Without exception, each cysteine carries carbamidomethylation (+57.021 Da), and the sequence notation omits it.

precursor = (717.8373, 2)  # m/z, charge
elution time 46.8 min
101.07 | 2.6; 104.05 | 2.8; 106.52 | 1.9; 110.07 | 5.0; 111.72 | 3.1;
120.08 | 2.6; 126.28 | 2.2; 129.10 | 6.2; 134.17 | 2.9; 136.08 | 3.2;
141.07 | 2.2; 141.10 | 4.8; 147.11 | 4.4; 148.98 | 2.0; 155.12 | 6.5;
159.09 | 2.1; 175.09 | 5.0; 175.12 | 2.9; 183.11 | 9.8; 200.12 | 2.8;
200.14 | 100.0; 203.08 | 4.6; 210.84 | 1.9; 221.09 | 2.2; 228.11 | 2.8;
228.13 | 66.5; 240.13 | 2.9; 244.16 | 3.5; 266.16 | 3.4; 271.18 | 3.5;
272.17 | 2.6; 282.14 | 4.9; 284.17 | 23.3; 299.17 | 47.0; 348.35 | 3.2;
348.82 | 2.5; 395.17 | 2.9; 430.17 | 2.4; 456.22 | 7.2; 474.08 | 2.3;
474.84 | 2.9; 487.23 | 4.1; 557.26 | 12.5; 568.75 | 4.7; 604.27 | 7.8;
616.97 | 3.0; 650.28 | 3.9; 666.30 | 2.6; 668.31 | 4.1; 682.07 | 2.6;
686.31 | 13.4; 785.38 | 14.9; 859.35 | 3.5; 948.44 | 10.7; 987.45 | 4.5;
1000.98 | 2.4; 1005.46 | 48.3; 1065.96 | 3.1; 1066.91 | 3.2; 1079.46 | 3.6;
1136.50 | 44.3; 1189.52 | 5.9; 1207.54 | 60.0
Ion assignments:
| m/z | ion |
|---|---|
| 104.05 | immonium M |
| 110.07 | immonium H |
| 129.10 | y1-H2O |
| 136.08 | immonium Y |
| 147.11 | y1 |
| 175.09 | int AM-CO |
| 200.14 | a2 |
| 203.08 | int AM |
| 221.09 | int GY |
| 228.13 | b2 |
| 266.16 | y2-H2O |
| 271.18 | a3 |
| 282.14 | b3-NH3 |
| 284.17 | y2 |
| 299.17 | b3 |
| 456.22 | y4 |
| 487.23 | b5 |
| 557.26 | y5 |
| 568.75 | y10^2 |
| 604.27 | y11^2 |
| 686.31 | y6 |
| 785.38 | y7 |
| 948.44 | y8 |
| 987.45 | y9-H2O |
| 1005.46 | y9 |
| 1136.50 | y10 |
| 1207.54 | y11 |
Peptide matches:
#1 NIAMGYVETGN[+0.9840]HK: very strong, 98%
Elemental formula: C61H95N17O21S
Protein's organism: Marchantia polymorpha
Order taken from the database: N1-I2, G10-N11

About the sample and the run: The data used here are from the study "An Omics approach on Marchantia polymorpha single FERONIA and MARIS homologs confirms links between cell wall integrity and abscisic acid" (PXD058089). Organism: Marchantia polymorpha. Experimental condition: run type: fraction series; material: thallus with rhizoids; pooled conditions: Tak-1, Tak-2, Mpfer-1, Mpmri-1; extract: strong cation exchange fractionation; fraction: SCX fraction 7. Proteins were cut into peptides with trypsin. The peptide ions were fragmented by HCD; the mass spectrometer was Q Exactive Plus.